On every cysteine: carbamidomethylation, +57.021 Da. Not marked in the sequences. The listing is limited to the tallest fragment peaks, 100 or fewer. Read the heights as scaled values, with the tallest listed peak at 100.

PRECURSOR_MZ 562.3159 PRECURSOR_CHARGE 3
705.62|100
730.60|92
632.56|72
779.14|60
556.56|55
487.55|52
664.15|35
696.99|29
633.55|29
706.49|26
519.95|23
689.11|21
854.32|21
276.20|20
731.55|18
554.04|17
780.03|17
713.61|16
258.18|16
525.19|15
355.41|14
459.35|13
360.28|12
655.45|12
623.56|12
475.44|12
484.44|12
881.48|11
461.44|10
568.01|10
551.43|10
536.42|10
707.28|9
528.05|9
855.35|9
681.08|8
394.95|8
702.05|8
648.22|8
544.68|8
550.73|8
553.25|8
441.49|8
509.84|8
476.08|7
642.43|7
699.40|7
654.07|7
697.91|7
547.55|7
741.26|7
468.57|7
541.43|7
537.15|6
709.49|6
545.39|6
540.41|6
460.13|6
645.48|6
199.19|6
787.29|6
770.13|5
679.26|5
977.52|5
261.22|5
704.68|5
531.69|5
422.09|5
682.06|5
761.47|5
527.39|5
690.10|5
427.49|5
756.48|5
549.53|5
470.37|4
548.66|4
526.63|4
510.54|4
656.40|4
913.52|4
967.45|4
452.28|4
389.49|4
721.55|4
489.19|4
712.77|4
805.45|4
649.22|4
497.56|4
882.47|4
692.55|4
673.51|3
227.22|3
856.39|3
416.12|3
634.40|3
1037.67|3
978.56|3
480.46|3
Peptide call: KPVAGVAMGLIKEDEK
Conf.: 0.99
Lower-ranked matches: none
Formula: C74H129N19O23S
Monoisotopic mass: 1683.9229 Da
From protein: Polyribonucleotide nucleotidyltransferase (pnp, A0AAC9QWQ6)
Position in protein: 455-470
Taxon: Eubacterium limosum
Measured neutral mass: 1683.926 Da
Stretches of unproven order: A4-A7, M8-L10, K12-D14, E15-K16
Identified fragments: 258.18 y2-H2O; 276.20 y2; 487.55 y14+++; 556.56 precursor-H2O+++; 623.56 b7; 648.22 y5 or b13++; 681.08 y13++; 705.62 b14++; 730.60 y14++; 761.47 y6; 779.14 y15++; 1037.67 b11

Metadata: Organism(s): Eubacterium limosum. Sample conditions: strain: ATCC 8486; material: cells; medium: defined medium with 50 mM proline betaine; treatment: growth substrate proline betaine. The proteins underwent trypsin digestion. The measurements were made on Orbitrap Fusion. Fragment tolerance: 0.5 m/z.